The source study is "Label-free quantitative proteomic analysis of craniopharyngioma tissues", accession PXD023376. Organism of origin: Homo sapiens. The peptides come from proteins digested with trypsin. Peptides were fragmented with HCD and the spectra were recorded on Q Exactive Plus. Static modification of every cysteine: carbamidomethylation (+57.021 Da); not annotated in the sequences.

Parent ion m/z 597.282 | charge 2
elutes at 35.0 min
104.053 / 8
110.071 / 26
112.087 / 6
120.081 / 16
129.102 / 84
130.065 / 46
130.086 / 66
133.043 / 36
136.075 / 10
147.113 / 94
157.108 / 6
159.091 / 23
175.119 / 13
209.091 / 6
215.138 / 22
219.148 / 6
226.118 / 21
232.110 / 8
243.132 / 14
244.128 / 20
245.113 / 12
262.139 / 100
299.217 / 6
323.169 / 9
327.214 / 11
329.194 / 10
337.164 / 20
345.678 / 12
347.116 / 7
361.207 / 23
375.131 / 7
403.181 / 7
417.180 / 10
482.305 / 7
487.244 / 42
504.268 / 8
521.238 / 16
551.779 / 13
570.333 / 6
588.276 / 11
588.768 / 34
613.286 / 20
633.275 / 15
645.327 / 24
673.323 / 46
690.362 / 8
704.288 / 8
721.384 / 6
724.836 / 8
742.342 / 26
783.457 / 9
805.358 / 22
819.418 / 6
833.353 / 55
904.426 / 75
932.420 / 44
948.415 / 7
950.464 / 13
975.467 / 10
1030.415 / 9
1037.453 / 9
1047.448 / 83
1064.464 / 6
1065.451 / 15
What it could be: {"RGICWCVDK": "very strong"}
PTMs: only the fixed ones; Chemical formula: C50H80N16O14S2; Intensity explained: 70%; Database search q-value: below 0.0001; Source protein: Insulin-like growth factor-binding protein 5 (IGFBP5, P24593); Residues: 238-246; Protein's organism: Homo sapiens; Precursor neutral mass: 1192.549 Da; Stretches of unproven order: G2-I3
Assignments:
112.09 → imm. R-NH3
129.10 → y1-H2O
130.09 → y1-NH3
133.04 → imm. C(cam)
147.11 → y1
159.09 → imm. W
244.13 → b4(2+)
245.11 → y2-NH3
262.14 → y2
299.22 → a3
327.21 → b3
337.16 → b5(2+)
347.12 → int. CW
361.21 → y3
375.13 → int. CVD
417.18 → b6(2+)
487.24 → b4
521.24 → y4
588.28 → p-H2O(2+)
588.77 → p-NH3(2+)
645.33 → a5
673.32 → b5
805.36 → a6
833.35 → b6
904.43 → a7
932.42 → b7
1030.42 → b8-NH3
1037.45 → y8
1047.45 → b8